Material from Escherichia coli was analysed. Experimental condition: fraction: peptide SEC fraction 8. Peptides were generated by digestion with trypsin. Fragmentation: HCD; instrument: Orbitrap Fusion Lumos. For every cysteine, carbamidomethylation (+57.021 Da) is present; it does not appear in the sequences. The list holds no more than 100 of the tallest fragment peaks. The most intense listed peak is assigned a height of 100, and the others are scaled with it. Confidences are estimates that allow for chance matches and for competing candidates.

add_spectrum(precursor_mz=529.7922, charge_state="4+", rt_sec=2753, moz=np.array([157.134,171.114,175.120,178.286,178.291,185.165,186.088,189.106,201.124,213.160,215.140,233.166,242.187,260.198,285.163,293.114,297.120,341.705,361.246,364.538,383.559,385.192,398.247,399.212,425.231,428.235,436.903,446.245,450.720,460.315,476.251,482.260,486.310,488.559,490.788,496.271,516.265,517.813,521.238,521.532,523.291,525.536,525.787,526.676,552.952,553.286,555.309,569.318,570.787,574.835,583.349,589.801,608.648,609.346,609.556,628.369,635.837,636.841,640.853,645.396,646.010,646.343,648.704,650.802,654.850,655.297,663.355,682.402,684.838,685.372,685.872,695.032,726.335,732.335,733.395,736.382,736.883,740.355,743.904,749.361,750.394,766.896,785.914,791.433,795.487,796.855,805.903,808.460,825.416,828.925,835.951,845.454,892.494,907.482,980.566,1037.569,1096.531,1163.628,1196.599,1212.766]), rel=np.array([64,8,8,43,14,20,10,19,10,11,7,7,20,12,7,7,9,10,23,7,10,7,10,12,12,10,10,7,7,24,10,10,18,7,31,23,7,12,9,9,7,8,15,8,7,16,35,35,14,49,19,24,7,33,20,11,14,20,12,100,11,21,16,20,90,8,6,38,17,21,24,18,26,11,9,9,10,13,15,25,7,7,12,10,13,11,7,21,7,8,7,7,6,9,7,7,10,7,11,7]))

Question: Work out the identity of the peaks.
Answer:
ion	m/z
b2	242.187
y2	260.198
y3	361.246
b11+++	383.559
b12+++	436.903
y4	460.315
b4	486.310
b10++	517.813
parent-NH3++++	525.536
parent-NH3++++ isotope	525.787
b15+++	552.952
b11++	574.835
y10-NH3++	589.801
y6-NH3	628.369
y6	645.396
b12-NH3++	646.343
b12++	654.850
y18+++	663.355
b13++	736.382
b13++ isotope	736.883
y7-NH3	791.433
y7	808.460
b15++	828.925

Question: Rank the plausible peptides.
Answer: KLPFVAGHALNCYNAVTLK [almost certain, 99%]

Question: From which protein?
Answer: Ubiquinone biosynthesis protein UbiV (ubiV, P45475), residues 107 to 125.